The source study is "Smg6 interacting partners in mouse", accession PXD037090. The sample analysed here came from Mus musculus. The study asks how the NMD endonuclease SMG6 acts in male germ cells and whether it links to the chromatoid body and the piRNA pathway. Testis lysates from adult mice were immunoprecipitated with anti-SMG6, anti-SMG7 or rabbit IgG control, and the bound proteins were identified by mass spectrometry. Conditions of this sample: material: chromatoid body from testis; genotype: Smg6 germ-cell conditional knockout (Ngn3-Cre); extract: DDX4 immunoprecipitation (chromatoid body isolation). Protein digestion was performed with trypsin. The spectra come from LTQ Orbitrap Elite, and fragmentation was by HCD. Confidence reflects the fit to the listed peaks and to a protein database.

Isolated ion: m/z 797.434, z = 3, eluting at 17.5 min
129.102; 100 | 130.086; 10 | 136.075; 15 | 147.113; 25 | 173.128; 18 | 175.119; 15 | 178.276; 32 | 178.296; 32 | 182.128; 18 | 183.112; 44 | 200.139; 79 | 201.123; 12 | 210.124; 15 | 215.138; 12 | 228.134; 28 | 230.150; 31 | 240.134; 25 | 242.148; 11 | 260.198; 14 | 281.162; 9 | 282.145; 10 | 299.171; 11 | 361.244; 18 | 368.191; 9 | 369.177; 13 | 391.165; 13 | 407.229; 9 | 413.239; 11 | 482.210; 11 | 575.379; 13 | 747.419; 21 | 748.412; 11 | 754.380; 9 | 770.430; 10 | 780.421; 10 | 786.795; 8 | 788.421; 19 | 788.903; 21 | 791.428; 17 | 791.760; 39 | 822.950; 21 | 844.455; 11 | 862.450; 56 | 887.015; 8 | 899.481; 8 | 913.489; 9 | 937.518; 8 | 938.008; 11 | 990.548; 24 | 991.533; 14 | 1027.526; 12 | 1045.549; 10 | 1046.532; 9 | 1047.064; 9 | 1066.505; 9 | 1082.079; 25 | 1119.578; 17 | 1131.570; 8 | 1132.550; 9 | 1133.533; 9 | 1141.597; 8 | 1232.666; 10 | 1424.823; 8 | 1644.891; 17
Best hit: QVASMTKPTTIIEKN[Deamidated]GDTITIK (0.95)
Elemental formula: C103H180N26O36S; Explained intensity: 62%; Backbone bonds with an ion: 15 of 21; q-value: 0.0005; Protein: Fatty acid-binding protein, heart (Fabp3, P11404); Location: 32-53; Species: Mus musculus; Observed mass: 2389.280 Da; Order not fixed by the main ion series: Q1-V2, S4-M5, P8-T10, G16-D17, T18-I19
Fragment matches: 129.102 y1-H2O, 130.086 y1-NH3, 147.113 y1, 200.139 a2, 210.124 b2-H2O, 215.138 int TI, 228.134 b2, 230.150 int TK, 260.198 y2, 281.162 b3-H2O, 282.145 b3-NH3, 299.171 b3, 361.244 y3, 368.191 b4-H2O, 369.177 b4-NH3, 391.165 int ASMT, 413.239 int PTTI, 575.379 y5, 747.419 y7, 791.428 prec-H2O+++, 791.760 prec-NH3+++, 822.950 y15++, 844.455 y8-H2O, 862.450 y8, 887.015 y16++, 937.518 y17++, 990.548 y9, 1027.526 b10-H2O, 1045.549 b10, 1082.079 y20++, 1119.578 y10, 1141.597 b11-NH3, 1232.666 y11, 1644.891 y15